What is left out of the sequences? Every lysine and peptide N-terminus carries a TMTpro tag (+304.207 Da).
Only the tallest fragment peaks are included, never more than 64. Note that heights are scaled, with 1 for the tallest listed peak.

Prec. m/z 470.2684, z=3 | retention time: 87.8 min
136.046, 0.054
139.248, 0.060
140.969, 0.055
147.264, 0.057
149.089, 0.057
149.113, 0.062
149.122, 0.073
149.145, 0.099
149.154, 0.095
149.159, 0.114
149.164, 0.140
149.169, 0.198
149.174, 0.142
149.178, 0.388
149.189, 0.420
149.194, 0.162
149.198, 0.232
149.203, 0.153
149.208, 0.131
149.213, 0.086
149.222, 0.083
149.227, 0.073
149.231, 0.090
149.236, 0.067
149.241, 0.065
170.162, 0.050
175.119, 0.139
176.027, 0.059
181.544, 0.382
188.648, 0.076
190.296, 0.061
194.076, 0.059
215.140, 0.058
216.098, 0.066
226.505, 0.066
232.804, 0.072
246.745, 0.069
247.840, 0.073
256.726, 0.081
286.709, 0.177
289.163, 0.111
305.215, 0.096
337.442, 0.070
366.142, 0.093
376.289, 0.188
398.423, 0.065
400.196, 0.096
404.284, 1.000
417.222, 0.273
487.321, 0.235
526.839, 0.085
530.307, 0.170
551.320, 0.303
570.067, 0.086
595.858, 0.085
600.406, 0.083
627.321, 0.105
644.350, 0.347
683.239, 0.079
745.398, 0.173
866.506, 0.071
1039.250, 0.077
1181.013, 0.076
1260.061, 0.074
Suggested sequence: VM[Oxidation]LTNIQNR [0.99]
Mods: oxidation on M2
Molecular formula: C53[13C]7H106N16[15N]2O18S
Theoretical neutral mass: 1407.7829 Da
Matched intensity: 38%
Bonds covered: 8 of 8
Neutral mass: 1407.783 Da
Order not fixed by the main ion series: none
Identified fragments:
- 175.119: y1
- 289.163: y2
- 305.215: intact tag
- 376.289: a1
- 400.196: y3-NH3
- 404.284: b1
- 417.222: y3
- 487.321: b2-CH4SO
- 530.307: y4
- 551.320: b2
- 600.406: b3-CH4SO
- 627.321: y5-NH3
- 644.350: y5
- 745.398: y6

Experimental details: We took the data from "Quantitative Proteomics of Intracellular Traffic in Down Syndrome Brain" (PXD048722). Derived from Mus musculus. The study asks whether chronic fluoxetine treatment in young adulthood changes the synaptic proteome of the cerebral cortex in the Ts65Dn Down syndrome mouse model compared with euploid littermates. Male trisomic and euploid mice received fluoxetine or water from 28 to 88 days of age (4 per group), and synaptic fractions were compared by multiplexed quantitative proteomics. Sample details: strain: Ts65Dn x B6C3F1 offspring; material: cerebral cortex synaptic fraction; extract: Triton-insoluble synaptic fraction. The protease used was trypsin. The mass spectrometer used for acquisition was Orbitrap Fusion.